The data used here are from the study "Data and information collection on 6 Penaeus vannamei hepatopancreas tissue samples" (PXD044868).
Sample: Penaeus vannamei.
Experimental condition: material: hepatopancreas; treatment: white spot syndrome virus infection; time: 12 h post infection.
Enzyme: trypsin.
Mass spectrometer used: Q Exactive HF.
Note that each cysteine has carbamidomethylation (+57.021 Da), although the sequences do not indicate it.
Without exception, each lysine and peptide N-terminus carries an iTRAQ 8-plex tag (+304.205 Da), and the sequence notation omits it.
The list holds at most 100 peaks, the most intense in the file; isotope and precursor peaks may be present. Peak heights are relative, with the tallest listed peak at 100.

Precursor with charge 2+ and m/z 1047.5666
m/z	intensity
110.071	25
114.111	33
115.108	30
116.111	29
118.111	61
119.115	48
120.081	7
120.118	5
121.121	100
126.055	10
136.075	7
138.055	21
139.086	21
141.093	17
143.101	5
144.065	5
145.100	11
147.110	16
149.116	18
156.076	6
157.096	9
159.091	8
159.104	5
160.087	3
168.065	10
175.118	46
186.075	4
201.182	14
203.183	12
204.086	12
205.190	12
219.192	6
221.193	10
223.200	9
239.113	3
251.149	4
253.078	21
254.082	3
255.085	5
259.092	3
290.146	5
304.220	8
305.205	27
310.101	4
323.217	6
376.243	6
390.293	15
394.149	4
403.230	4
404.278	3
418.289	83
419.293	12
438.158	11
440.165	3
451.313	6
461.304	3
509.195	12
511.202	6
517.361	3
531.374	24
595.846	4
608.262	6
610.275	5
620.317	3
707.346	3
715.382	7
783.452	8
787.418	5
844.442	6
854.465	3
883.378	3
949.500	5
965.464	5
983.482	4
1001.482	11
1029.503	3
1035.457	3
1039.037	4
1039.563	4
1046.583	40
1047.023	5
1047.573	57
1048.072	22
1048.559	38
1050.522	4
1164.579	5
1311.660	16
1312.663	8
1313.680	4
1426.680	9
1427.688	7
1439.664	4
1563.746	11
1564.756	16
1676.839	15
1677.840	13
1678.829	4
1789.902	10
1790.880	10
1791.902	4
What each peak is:
121.121: reporter ion
418.289: b1
118.111: reporter ion
119.115: reporter ion
175.118: y1
114.111: reporter ion
115.108: reporter ion
116.111: reporter ion
110.071: imm H
531.374: b2
1564.756: y13 isotope
1311.660: y11
1676.839: y14
390.293: a1
1677.840: y14 isotope
419.293: b1 isotope
1563.746: y13
1426.680: y12
1312.663: y11 isotope
783.452: b4
1427.688: y12 isotope
136.075: imm Y
715.382: b10^2+
949.500: y8
290.146: y2
120.118: reporter ion
1164.579: y10
1039.037: precursor-NH3^2+
403.230: y3
1678.829: y14 2nd isotope
Ranked matches:
1) IIHDFNTGVQYVIDR	0.99
Modified residues: only the fixed ones
Precursor mass error: -1.2 ppm
Cleavages seen: 10 of 14
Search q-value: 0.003
From protein: Apple domain-containing protein (C7M84_019269, A0A3R7LS22)
Location: 148-162
Organism: Penaeus vannamei
Precursor neutral mass: 2093.119 Da
Order not shown by the fragments: N6-T7, G8-Q10, Y11-V12